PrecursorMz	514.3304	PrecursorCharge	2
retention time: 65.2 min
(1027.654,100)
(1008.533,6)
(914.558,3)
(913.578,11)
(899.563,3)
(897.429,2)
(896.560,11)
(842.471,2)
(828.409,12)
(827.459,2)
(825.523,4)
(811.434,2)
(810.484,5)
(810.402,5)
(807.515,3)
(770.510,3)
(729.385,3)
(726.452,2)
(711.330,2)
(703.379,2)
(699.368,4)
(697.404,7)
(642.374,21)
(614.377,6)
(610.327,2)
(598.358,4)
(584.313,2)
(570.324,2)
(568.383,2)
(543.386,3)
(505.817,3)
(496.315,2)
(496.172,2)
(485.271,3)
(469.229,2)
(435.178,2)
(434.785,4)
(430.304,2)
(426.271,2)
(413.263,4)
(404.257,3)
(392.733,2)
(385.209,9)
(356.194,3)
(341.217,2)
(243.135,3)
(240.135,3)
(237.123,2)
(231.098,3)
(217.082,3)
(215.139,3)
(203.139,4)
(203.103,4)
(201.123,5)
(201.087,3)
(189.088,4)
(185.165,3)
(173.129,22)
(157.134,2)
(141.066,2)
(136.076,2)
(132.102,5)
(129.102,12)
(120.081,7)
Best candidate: KENIIKVAI (0.99)
Modified residues: none
Elemental formula: C47H86N12O13
Bonds covered: 7 of 8
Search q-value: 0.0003
Protein: Spliceosome associated factor 3, U4/U6 recycling protein (SART3, Q15020)
Position in protein: 867-875
Stretches of unproven order: N3-I4
Ion assignments:
y1: 132.102
y2: 203.139
y4: 430.304
y5: 543.386
y7: 770.510
y8: 899.563
b4: 485.271
b4^2+: 243.135
b5: 598.358
b6: 726.452
b7: 825.523
b7^2+: 413.263
b8: 896.560
b2-H2O: 240.135
b7-H2O: 807.515
b7-H2O^2+: 404.257
parent-NH3^2+: 505.817
parent: 1027.654

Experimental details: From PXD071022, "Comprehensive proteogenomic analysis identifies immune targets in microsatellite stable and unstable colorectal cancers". This one is from Homo sapiens. Experimental condition: material: primary tumor tissue (colon); clinical group: colorectal adenocarcinoma; extract: HLA class I peptides (W6/32 immunoprecipitation). Keep in mind that nobody digested this sample with a protease before measuring it. Mass spectrometer: Orbitrap Ascend.